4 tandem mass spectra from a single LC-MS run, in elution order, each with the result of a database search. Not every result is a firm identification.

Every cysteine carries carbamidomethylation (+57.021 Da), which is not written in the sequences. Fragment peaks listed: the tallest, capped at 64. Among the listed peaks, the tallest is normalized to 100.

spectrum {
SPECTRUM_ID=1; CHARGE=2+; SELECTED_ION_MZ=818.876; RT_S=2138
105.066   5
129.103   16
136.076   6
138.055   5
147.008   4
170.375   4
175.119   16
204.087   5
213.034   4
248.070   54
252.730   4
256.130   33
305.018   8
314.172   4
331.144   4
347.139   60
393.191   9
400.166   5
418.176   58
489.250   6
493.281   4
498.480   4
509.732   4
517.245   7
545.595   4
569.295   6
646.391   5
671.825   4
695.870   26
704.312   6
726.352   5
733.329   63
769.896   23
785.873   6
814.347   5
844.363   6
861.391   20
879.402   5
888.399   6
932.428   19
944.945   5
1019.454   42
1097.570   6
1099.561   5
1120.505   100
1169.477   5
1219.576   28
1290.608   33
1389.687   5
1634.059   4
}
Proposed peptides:
  SCVAVTSAQPQN[Deamidated]MSR (confidence 65%)
  SCVAVTSAQPQ[Deamidated]NMSR (confidence 30%)
Neutral mass: 1635.737 Da
Marked peaks (best match): 1120.505 = y10 | 733.329 = y6 | 347.139 = b3 | 418.176 = b4 | 248.070 = b2 | 1019.454 = y9 | 1290.608 = y12 | 1219.576 = y11 | 861.391 = y7 | 932.428 = y8 | 175.119 = y1 | 393.191 = y3 | 517.245 = b5 | 844.363 = y7-NH3 | 489.250 = a5 | 1389.687 = y13 | 400.166 = b4-H2O | 331.144 = internal CVA

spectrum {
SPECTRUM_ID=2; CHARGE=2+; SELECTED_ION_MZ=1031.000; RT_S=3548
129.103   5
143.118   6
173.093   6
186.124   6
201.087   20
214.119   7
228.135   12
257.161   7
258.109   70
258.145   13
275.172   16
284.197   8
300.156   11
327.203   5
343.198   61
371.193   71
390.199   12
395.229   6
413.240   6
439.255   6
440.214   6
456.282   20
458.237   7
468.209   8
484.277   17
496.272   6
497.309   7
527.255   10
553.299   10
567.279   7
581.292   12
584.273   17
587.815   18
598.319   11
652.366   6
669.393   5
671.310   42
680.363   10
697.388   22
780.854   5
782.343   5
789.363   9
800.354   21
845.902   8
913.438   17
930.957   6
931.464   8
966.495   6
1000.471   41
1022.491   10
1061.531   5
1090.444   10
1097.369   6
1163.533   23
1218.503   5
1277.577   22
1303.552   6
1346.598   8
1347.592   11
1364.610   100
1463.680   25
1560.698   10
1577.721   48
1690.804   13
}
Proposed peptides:
  AEGLINVSNYSLESGHDQK (confidence 99%)
PTMs: none
Elemental formula: C87H137N25O33
Matched intensity: 86%
Neutral mass: 2059.985 Da
Order not fixed by the main ion series: A1-E2, S14-G15, Q18-K19
Marked peaks: 1364.610 = y12 | 371.193 = b4 | 258.109 = b3 | 343.198 = a4 | 1577.721 = y14 | 671.310 = y6 | 1000.471 = y9 | 1463.680 = y13 | 1163.533 = y10 | 1277.577 = y11 | 697.388 = b7 | 800.354 = y7 | 456.282 = a5 | 201.087 = b2 | 484.277 = b5 | 913.438 = y8 | 275.172 = y2 | 258.145 = y2-NH3 | 1690.804 = y15 | 390.199 = y3 | 228.135 = internal IN | 581.292 = b6-NH3 | 598.319 = b6 | 300.156 = internal EGL | 1347.592 = y12-NH3 | 1560.698 = y14-NH3 | 527.255 = y4 | 1022.491 = prec-NH3++ | 680.363 = b7-NH3 | 789.363 = y14++ | 1346.598 = y12-H2O | 845.902 = y15++ | 931.464 = y17++ isotope | 284.197 = internal GLI | 257.161 = y2-H2O | 214.119 = internal NV | 930.957 = y17++ | 186.124 = internal NV-CO | 173.093 = a2 | 413.240 = internal EGLI | 669.393 = a7 | 782.343 = y7-H2O | 327.203 = internal INV | 129.103 = y1-H2O | 1061.531 = b10 | 780.854 = y14-NH3++

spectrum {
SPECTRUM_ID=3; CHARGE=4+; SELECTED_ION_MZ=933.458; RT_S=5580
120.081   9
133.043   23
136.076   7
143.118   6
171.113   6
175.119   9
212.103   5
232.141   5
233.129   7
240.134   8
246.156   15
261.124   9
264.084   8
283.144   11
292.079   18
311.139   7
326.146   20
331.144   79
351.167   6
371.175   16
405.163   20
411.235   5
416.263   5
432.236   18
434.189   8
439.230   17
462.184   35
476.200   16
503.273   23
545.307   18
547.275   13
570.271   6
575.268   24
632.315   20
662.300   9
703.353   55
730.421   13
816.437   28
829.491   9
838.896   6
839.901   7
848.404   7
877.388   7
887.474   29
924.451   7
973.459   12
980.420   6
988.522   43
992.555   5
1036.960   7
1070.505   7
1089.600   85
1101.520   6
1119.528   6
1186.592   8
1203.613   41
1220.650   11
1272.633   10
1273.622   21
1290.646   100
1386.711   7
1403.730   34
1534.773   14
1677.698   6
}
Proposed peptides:
  YFNPTGAHASGCIGEDPQGIPNNLMPYVSQVAIGR (confidence 90%)
PTMs: only the fixed ones
Elemental formula: C163H248N46O51S2
Matched intensity: 37%
Neutral mass: 3729.803 Da
Order not fixed by the main ion series: Y1-F2, N3-D16, P17-G19, P21-L24, S29-V31, A32-I33
Marked peaks: 1089.600 = y10 | 331.144 = internal GCI | 1203.613 = y11-NH3 | 133.043 = C(cam) immonium | 326.146 = internal PNN | 545.307 = y10++ | 439.230 = internal IPNN | 730.421 = y7 | 283.144 = a2 | 1220.650 = y11 | 175.119 = y1 | 829.491 = y8 | 120.081 = F immonium | 662.300 = b6-H2O | 1036.960 = b20++ | 136.076 = Y immonium | 311.139 = b2 | 980.420 = b19++ | 570.271 = internal PNNLM | 1677.698 = b16 | 232.141 = y2 | 992.555 = y9 | 416.263 = y4

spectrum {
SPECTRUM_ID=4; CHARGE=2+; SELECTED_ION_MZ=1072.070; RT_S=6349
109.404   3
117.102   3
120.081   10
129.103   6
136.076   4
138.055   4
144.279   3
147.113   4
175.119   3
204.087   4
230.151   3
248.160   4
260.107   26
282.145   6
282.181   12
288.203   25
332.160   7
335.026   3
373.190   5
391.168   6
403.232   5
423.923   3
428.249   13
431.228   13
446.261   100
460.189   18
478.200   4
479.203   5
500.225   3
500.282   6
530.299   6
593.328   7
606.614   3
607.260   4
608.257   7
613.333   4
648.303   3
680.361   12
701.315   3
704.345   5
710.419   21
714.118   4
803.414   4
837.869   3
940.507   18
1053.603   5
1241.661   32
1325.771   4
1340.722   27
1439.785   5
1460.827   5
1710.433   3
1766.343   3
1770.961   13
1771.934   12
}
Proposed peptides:
  VCLPAYVVGMITEPIPDIR (confidence 99%)
PTMs: only the fixed ones
Elemental formula: C97H159N23O27S2
Matched intensity: 46%
Neutral mass: 2142.125 Da
Order not fixed by the main ion series: V1-C2, P4-Y6, G9-M10, T12-E13, P14-I15
Marked peaks: 1241.661 = y11 | 1340.722 = y12 | 260.107 = b2 | 288.203 = y2 | 710.419 = y6 | 940.507 = y8 | 431.228 = internal PAYV | 1770.961 = y16 | 282.181 = internal LPA | 332.160 = internal PAY | 530.299 = internal PAYVV | 500.282 = y4 | 1053.603 = y9 | 403.232 = y3 | 373.190 = b3 | 1439.785 = y13 | 704.345 = b6 | 136.076 = Y immonium | 803.414 = b7 | 175.119 = y1

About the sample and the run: organism=Homo sapiens. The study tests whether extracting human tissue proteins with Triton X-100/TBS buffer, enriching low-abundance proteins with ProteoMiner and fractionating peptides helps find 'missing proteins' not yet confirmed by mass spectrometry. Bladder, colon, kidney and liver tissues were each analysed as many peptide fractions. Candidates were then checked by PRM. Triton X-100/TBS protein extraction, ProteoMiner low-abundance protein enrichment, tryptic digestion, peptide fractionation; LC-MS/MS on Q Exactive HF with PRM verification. The sample: material: bladder tissue; method: LC-MS/MS, Q Exactive HF. Protease for the digest: trypsin. The fragmentation method was HCD.